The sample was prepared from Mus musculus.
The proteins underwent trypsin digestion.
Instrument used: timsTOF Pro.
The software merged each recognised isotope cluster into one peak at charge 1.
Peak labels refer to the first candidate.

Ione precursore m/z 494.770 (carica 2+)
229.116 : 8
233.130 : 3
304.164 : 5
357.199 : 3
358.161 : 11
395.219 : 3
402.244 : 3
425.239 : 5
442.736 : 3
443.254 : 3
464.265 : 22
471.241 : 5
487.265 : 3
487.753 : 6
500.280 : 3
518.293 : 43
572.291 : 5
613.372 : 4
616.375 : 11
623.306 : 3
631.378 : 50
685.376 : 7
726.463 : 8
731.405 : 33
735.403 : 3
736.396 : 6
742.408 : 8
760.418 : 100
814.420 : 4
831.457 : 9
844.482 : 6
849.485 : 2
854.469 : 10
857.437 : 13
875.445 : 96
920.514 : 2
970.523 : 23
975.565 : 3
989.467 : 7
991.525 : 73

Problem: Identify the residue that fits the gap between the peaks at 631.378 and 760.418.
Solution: Subtraction gives 129.040, which matches the residue mass of glutamate (E) (129.043).

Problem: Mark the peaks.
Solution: 304.164 y(2); 518.293 y(3); 631.378 y(4); 760.418 y(5); 875.445 y(6); 229.116 b(2); 358.161 b(3); 471.241 b(4); 685.376 b(5); 814.420 b(6); 500.280 y(3)-H2O; 613.372 y(4)-H2O; 742.408 y(5)-H2O; 857.437 y(6)-H2O; 572.291 internal DELK(+86.04)

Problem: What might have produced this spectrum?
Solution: LDELK(+86.04)ER [good, 90%]

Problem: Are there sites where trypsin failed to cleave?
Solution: None.